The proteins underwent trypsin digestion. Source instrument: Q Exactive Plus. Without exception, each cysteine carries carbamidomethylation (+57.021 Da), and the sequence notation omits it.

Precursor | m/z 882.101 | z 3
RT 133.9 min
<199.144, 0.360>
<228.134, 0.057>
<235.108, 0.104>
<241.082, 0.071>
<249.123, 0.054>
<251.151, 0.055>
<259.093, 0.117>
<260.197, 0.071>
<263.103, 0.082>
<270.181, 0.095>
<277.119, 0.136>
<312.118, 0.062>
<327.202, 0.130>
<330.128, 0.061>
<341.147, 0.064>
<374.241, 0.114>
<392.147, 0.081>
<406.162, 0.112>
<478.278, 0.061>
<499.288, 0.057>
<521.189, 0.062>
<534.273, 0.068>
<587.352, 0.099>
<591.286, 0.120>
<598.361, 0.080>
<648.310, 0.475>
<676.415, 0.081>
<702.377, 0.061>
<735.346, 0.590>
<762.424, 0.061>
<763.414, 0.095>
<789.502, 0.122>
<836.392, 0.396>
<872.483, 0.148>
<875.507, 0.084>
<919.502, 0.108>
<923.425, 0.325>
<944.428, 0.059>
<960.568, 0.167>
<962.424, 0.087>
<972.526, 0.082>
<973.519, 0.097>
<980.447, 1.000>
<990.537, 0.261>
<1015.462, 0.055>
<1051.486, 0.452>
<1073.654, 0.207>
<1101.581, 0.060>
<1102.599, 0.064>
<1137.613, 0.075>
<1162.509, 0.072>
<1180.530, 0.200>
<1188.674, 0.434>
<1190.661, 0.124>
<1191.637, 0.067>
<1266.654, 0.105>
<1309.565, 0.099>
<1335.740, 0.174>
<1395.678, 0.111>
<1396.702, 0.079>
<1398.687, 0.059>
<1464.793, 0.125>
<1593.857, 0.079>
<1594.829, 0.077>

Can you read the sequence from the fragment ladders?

Precursor: m/z 882.101; charge: 3+; neutral mass: 2643.281 Da.

From the C-terminus, the y series, with water plus one proton (19.018) as its origin:
y2 260.197: +241.179 = possibly K + L/I
y3 374.241: +114.044 = N
y4 534.273: +160.032 = C(+57.02)
y5 591.286: +57.013 = G
y6 648.310: +57.024 = G
y7 735.346: +87.036 = S
y8 836.392: +101.046 = T
y9 923.425: +87.033 = S
y10 980.447: +57.022 = G
y11 1051.486: +71.039 = A
y12 1180.530: +129.044 = E
y13 1309.565: +129.035 = E
MH+ - last y ion: 1334.72 = a gap, left open

From a start of one proton (1.007), the b ions read from the N-terminal end:
b2 199.144: +198.137 = perhaps V + V
b3 270.181: +71.037 = A
b4 327.202: +57.021 = G
b ion 676.415: +349.213 = a gap, left open
b ion 789.502: +113.087 = L/I
b ion 960.568: +171.066 = possibly G + N
b ion 1073.654: +113.086 = L/I
b ion 1188.674: +115.020 = D
b ion 1335.740: +147.066 = F
b ion 1464.793: +129.053 = E

What the steps support is {198.137}AG{349.213}L{171.066}LDFEEAGSTSGGCN{241.179}; they leave the rest open. Each L may be isoleucine.

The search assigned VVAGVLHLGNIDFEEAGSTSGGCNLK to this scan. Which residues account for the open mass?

The gap of 198.137 is VV, calculated 198.137.
The gap of 349.213 is VLH, calculated 349.211.
The gap of 171.066 is GN, calculated 171.064.
The gap of 241.179 is LK, calculated 241.179.
Peptide mass: 2643.296 Da (calculated).

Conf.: strong, 90%
Fragment ions: 199.144 [b(2)], 228.134 [int(NI)], 235.108 [int(DF-CO)], 241.082 [int(EE-H2O)], 249.123 [int(FE-CO)], 251.151 [int(LH)], 259.093 [int(EE)], 260.197 [y(2)], 263.103 [int(DF)], 270.181 [b(3)], 277.119 [int(FE)], 312.118 [int(EEA-H2O)], 327.202 [b(4)], 330.128 [int(EEA)], 374.241 [y(3)], 392.147 [int(DFE)], 406.162 [int(FEE)], 521.189 [int(DFEE)], 534.273 [y(4)], 591.286 [y(5)], 648.310 [y(6)], 676.415 [b(7)], 735.346 [y(7)], 789.502 [b(8)], 836.392 [y(8)], 923.425 [y(9)], 960.568 [b(10)], 962.424 [y(10)-H2O], 980.447 [y(10)], 1051.486 [y(11)], 1073.654 [b(11)], 1162.509 [y(12)-H2O], 1180.530 [y(12)], 1188.674 [b(12)], 1309.565 [y(13)], 1335.740 [b(13)], 1464.793 [b(14)]